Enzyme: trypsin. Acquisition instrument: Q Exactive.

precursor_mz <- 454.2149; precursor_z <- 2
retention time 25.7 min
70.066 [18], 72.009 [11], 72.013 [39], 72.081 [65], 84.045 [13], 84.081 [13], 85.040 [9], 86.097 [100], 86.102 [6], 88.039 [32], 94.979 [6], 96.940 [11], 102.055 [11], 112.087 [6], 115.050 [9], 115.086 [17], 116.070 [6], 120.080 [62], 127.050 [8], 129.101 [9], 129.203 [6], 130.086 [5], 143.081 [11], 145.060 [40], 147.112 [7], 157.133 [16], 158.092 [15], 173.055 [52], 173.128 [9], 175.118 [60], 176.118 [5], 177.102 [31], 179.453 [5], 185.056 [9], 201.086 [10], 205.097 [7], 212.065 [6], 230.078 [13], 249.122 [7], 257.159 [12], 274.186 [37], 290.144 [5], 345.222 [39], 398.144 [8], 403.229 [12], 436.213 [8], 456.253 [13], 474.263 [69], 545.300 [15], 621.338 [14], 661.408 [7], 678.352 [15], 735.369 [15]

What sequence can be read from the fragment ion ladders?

With m/z 454.2149 and charge 2+, the precursor has a neutral mass of 906.415 Da.

The y series is read from the C-terminus and starts from water plus a proton (19.018):
y1 175.118: +156.100 = R
y2 274.186: +99.068 = V
y3 345.222: +71.036 = A
y4 474.263: +129.041 = E
y5 621.338: +147.075 = F
y6 678.352: +57.014 = G
y7 735.369: +57.017 = G
MH+ - last y ion: 172.05 = a gap that could be D + G

b fragments, read from the N-terminus, starting with one proton (1.007):
b2 173.055: +172.048 = a gap that could be D + G
b3 230.078: +57.023 = G

These singly charged ions give only part of the sequence: [172.048]GGFEAVR.

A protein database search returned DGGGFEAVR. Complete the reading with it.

172.048: DG, 172.048 by calculation
Whole peptide: calculated 906.420 Da, measured 906.415.

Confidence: high
Fragment assignments: 175.118 -> y1, 274.186 -> y2, 345.222 -> y3, 474.263 -> y4, 621.338 -> y5, 678.352 -> y6, 735.369 -> y7, 173.055 -> b2, 230.078 -> b3, 158.092 -> y1-NH3, 257.159 -> y2-NH3, 456.253 -> y4-H2O, 212.065 -> b3-H2O, 88.039 -> a1, 145.060 -> a2, 115.050 -> internal GG, 177.102 -> internal GF-CO, 201.086 -> internal EA, 205.097 -> internal GF, 72.081 -> imm. V, 84.045 -> imm. E-H2O, 102.055 -> imm. E, 112.087 -> imm. R-NH3, 120.080 -> imm. F